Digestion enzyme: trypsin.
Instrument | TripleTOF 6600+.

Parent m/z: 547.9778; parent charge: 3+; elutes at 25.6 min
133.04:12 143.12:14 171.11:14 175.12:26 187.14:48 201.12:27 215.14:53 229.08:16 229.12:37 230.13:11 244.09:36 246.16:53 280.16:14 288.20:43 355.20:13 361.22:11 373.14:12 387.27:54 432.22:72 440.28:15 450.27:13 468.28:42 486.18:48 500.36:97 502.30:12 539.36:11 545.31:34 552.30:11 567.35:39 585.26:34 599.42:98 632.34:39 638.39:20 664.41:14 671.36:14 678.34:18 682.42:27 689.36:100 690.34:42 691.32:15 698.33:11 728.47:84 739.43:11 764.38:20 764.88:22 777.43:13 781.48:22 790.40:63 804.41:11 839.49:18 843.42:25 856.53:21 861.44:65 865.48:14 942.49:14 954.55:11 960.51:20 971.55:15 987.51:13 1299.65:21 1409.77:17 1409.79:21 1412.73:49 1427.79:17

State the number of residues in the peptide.
A total of 17 residues.

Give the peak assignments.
[(689.36, "y7"), (432.22, "y4"), (861.44, "y9"), (790.40, "y8"), (215.14, "b2"), (246.16, "y2"), (187.14, "a2"), (468.28, "internal PSIGL"), (567.35, "internal PSIGLV"), (632.34, "y6"), (545.31, "y5"), (682.42, "b7"), (175.12, "y1"), (843.42, "y9-H2O"), (781.48, "b8"), (960.51, "y10"), (1427.79, "y15"), (1409.77, "y15-H2O"), (664.41, "b7-H2O"), (671.36, "y7-H2O"), (942.49, "y10-H2O"), (355.20, "internal PSIG")]

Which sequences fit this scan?
ITPSIGLVATGSIADAR
How sure: 99%

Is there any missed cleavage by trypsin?
There are none.